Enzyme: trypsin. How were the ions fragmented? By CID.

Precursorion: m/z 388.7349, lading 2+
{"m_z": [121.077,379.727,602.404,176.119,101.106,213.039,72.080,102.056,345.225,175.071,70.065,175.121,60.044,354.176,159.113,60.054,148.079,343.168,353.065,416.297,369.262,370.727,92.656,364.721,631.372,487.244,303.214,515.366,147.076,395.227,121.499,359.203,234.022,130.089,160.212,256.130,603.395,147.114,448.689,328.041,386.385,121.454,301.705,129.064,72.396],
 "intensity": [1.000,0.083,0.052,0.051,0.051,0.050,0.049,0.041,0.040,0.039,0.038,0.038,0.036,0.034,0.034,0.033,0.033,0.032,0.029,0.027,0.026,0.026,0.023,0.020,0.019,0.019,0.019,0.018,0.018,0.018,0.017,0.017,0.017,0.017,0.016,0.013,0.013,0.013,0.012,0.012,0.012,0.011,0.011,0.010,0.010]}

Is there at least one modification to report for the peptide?
No, nothing to report.

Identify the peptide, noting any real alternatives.
SSSVLRK
Probability correct: 99%

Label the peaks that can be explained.
  60.044 a1
  72.080 Imm-V
  147.076 a2
  147.114 y1
  175.071 b2
  301.705 y5²⁺
  303.214 y2
  343.168 b4-H2O
  345.225 y6²⁺
  379.727 parent-H2O²⁺
  416.297 y3
  515.366 y4
  602.404 y5

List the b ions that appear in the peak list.
b2.

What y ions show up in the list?
y1, y2, y3, y4, y5 and y6.

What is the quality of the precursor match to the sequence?
A theoretical m/z of 388.7349 puts the error at +0.1 ppm.

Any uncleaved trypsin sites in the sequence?
1, namely after R6.